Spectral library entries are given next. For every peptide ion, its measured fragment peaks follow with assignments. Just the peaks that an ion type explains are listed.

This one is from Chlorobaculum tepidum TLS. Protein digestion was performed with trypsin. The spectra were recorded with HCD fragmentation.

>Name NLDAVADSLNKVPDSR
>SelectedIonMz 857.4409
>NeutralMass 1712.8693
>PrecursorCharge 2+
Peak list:
200.139  43% a2
211.107  8% b2-NH3
228.134  49% b2
262.151  100% y2
286.140  8% internal DAV
343.161  30% b3
414.198  26% b4
474.231  45% y4
573.300  13% y5
701.394  10% y6
815.438  9% y7
1015.554  14% y9
1130.577  9% y10
1201.610  17% y11
1300.681  6% y12
Match probability: 0.99